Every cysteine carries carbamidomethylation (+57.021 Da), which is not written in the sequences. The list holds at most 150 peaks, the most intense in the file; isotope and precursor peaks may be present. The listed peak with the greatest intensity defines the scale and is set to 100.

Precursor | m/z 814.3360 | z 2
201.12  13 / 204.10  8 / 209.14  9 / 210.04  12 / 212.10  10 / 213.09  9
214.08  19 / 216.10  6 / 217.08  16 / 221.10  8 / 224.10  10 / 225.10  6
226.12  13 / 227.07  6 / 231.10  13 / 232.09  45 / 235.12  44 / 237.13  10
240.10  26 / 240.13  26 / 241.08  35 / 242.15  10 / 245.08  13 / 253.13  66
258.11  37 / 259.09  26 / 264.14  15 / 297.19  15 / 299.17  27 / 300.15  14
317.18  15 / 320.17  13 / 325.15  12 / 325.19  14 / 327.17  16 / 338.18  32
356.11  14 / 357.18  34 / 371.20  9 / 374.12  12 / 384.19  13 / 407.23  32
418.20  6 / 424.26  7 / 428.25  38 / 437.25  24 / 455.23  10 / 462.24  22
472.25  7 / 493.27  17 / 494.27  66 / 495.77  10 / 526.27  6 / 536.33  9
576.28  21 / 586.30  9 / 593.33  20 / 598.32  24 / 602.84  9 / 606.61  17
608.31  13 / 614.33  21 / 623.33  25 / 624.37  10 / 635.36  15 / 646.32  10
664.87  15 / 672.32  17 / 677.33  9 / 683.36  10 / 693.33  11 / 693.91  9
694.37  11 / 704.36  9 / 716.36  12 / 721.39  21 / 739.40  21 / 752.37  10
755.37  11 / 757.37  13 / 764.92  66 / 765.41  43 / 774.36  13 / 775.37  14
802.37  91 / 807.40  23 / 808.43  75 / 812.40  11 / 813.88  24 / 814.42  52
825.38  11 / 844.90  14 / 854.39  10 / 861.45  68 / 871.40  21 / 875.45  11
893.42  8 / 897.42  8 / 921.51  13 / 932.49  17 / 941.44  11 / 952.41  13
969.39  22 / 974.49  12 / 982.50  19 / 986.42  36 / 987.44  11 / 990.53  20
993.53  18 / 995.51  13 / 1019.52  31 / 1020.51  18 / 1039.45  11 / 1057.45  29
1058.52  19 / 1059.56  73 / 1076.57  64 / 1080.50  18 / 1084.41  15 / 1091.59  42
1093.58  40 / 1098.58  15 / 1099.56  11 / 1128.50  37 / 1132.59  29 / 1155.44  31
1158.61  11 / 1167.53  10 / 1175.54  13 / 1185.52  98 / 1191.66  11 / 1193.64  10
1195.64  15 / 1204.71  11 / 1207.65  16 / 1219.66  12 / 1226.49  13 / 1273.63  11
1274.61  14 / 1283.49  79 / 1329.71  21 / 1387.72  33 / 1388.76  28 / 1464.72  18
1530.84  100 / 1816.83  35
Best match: SGSIGAADS(ph)PENWEK
Confidence: very strong, 99%
Other candidates: -
Mods: phosphorylation on S9; Theoretical neutral mass: 1626.6563 Da; Mass error: +0.7 ppm; Bond coverage: 7 of 14; From protein: Abasic site processing protein HMCES (HMCES, Q96FZ2); Observed mass: 1626.657 Da
Interpreted peaks: 204.10 is a3, 214.08 is b3-H2O, 232.09 is b3, 242.15 is internal IGA, 258.11 is internal AAD, 327.17 is b4-H2O, 384.19 is b5-H2O, 455.23 is b6-H2O, 462.24 is y3, 576.28 is y4, 802.37 is y6, 871.40 is y7-H3PO4, 986.42 is y8-H3PO4, 1084.41 is y8, 1128.50 is y10-H3PO4, 1155.44 is y9, 1185.52 is y11-H3PO4, 1283.49 is y11

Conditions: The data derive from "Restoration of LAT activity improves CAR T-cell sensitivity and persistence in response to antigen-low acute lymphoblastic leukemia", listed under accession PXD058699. The sample derives from Homo sapiens. Proteins were digested with trypsin. Mass spectrometer: Q Exactive HF-X. These are deconvoluted peaks, so an ion of higher charge, the precursor included, can appear at its 1+ m/z.